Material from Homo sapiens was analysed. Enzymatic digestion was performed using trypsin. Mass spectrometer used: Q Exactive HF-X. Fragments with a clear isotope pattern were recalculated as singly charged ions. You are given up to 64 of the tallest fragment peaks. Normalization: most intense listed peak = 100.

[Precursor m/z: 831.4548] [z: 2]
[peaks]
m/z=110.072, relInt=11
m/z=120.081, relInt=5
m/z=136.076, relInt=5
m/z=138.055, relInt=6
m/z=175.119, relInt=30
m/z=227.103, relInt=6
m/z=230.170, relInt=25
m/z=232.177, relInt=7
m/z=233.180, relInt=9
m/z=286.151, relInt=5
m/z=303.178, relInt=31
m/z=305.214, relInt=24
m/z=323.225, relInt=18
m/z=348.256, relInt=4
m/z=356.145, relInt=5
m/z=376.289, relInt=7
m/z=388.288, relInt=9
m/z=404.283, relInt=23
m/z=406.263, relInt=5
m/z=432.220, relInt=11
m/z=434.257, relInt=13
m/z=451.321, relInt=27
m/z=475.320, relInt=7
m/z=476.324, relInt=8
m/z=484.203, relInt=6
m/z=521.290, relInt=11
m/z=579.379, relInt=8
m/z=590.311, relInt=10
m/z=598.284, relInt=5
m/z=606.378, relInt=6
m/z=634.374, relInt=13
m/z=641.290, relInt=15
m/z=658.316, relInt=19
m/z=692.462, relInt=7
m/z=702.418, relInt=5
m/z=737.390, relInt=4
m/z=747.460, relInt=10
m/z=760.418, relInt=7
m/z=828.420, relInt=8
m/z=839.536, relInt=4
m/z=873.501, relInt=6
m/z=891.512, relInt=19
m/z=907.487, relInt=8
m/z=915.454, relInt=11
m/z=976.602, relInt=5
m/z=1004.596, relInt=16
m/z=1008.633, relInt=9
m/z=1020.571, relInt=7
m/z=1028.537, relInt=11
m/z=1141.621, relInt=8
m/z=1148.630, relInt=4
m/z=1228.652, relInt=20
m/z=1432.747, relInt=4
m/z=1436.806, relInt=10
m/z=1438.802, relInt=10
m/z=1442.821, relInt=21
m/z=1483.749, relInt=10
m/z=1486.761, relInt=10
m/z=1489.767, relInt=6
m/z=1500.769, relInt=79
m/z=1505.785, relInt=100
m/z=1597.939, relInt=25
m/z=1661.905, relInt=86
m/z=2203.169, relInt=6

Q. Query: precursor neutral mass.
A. It comes to 1660.895 Da, via (m/z − 1.00728) × 2.

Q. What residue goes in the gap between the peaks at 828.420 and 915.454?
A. The gap amounts to 87.034; the matching residue is serine (S) at residue mass 87.032.

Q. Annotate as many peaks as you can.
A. 175.119 (y_1); 286.151 (y_2-NH3); 303.178 (y_2); 305.214 (tag ion); 356.145 (internal PEE); 406.263 (a_1); 432.220 (y_3); 434.257 (b_1); 484.203 (internal PEEQ); 521.290 (b_2); 606.378 (a_3); 634.374 (b_3); 641.290 (y_5-NH3); 658.316 (y_5); 747.460 (b_4); 828.420 (y_7); 873.501 (b_6-H2O); 891.512 (b_6); 915.454 (y_8); 976.602 (a_7); 1004.596 (b_7); 1028.537 (y_9); 1141.621 (y_10); 1228.652 (y_11); 1661.905 (precursor)

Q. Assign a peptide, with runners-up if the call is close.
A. (tmtpro)-ESLLSGIPEEQR (99%)

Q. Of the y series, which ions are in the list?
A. y1, y2, y3, y5, y7, y8, y9, y10 and y11.